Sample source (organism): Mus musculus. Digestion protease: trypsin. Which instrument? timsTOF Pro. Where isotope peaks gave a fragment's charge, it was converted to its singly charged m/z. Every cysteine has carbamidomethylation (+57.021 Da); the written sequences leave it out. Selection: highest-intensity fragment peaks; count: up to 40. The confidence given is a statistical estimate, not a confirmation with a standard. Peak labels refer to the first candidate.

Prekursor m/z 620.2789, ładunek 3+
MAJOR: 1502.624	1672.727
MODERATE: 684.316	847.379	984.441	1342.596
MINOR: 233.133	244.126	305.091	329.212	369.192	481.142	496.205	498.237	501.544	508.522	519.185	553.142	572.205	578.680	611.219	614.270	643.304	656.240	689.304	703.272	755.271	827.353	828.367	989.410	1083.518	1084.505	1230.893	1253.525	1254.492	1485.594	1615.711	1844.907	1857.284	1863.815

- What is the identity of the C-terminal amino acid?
  R = arginine.

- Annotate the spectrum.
  y4 at 498.237; y5 at 684.316; y6 at 847.379; y7 at 984.441; y8 at 1083.518; y11 at 1342.596; y12 at 1502.624; y13 at 1615.711; y14 at 1672.727; b3 at 244.126; y12-NH3 at 1485.594; y14-NH3++ at 828.367; precursor-H2O+++ at 614.270; int. CGS at 305.091

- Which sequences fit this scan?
  SVGICGSDVHYWEHGR (confident)

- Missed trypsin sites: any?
  Missed cleavages: none.

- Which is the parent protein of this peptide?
  Sorbitol dehydrogenase (Sord, Q64442), residues 41 to 56.

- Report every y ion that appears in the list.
  y4, y5, y6, y7, y8, y11, y12, y13 and y14.

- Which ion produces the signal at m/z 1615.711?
  The signal at m/z 1615.711 is annotated y13: the last 13 residues (ICGSDVHYWEHGR), charge 1+.